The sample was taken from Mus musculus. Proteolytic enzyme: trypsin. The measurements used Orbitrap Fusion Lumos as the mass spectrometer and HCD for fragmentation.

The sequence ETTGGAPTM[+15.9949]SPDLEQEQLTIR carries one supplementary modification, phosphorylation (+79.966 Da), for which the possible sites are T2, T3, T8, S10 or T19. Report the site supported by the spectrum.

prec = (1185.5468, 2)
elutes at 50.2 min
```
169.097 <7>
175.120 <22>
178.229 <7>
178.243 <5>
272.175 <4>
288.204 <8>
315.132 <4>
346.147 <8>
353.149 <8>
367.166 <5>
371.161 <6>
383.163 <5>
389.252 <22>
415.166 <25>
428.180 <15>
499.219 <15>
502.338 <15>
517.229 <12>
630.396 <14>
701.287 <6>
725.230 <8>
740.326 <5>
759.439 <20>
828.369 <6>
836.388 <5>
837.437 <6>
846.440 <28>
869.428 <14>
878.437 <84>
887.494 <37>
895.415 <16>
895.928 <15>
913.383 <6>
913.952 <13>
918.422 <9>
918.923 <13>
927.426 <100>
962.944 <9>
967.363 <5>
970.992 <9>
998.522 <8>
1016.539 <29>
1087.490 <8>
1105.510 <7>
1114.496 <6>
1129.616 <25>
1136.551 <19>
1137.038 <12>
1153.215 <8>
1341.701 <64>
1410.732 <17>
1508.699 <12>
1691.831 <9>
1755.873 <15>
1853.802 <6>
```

y13 2+ at 828.369 and y12 at 1508.699: consistent with S10, not with T8. Fits S10, not T3: b6 at 517.229, y15 2+ at 927.426 and y12 at 1508.699. b6 at 517.229, y15 2+ at 927.426 and y12 at 1508.699 can be explained by S10 but not by T2. Modification site S10, peptide ETTGGAPTM[+15.9949]S[+79.9663]PDLEQEQLTIR.

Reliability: 90%
Fragment ions: 169.10 (internal AP), 175.12 (y1), 288.20 (y2), 346.15 (internal PTM[+15.9949]), 371.16 (b4-H2O), 389.25 (y3), 428.18 (b5-H2O), 499.22 (b6-H2O), 502.34 (y4), 517.23 (b6), 630.40 (y5), 759.44 (y6), 828.37 (y13 2+), 878.44 (y15-H3PO4 2+), 887.49 (y7), 913.95 (y16-H3PO4 2+), 918.42 (y15-H2O 2+), 918.92 (y15-NH3 2+), 927.43 (y15 2+), 962.94 (y16 2+), 998.52 (y8-H2O), 1016.54 (y8), 1129.62 (y9), 1136.55 (precursor-H3PO4 2+), 1341.70 (y11), 1410.73 (y12-H3PO4), 1508.70 (y12), 1755.87 (y15-H3PO4)